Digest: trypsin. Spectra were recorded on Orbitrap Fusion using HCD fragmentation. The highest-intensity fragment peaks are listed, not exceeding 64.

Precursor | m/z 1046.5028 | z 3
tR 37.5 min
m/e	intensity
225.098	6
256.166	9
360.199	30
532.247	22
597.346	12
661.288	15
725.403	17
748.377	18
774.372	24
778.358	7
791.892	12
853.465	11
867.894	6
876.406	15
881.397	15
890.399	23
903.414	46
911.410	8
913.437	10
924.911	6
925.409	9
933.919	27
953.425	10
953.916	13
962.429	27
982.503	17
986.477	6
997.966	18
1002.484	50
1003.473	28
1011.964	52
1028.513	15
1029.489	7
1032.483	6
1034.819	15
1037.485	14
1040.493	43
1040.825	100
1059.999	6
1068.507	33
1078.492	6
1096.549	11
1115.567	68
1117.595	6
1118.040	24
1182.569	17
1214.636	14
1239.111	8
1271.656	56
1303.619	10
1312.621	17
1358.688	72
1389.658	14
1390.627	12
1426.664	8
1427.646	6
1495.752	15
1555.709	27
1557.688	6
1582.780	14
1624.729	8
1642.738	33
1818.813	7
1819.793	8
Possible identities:
- RAANALQQENSENESHSGVLVELEGDNAR - 99%
Modified residues: none; Chemical formula: C126H205N43O51; Precursor mass error: +3.1 ppm; Matched intensity: 85%; Bond coverage: 19 of 28; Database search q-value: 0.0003
Labelled peaks: 1040.83 (prec-NH3^3) | 1358.69 (y13) | 1115.57 (y10) | 1271.66 (y12) | 1011.96 (b19^2) | 1002.48 (y9) | 903.41 (y8) | 1040.49 (prec-H2O^3) | 1642.74 (b15) | 1068.51 (b20^2) | 360.20 (y3) | 962.43 (b18^2) | 933.92 (b17^2) | 1555.71 (b14) | 774.37 (y7) | 1118.04 (b21^2) | 890.40 (b16^2) | 532.25 (y5) | 748.38 (y14^2) | 1182.57 (b22^2) | 725.40 (b7) | 1312.62 (b12) | 982.50 (b9) | 1495.75 (y14) | 661.29 (y6) | 881.40 (b16-H2O^2) | 1389.66 (b26^2) | 1582.78 (y15) | 1214.64 (y11) | 953.92 (b18-NH3^2) | 597.35 (b6) | 791.89 (y15^2) | 1096.55 (b10) | 853.47 (b8) | 1303.62 (b24^2) | 953.43 (b18-H2O^2) | 913.44 (y17^2) | 925.41 (b17-NH3^2) | 1624.73 (b15-H2O) | 1426.66 (b13) | 1239.11 (b23^2) | 778.36 (b14^2) | 1078.49 (y20^2) | 1060.00 (b20-NH3^2) | 924.91 (b17-H2O^2) | 225.10 (internal SH)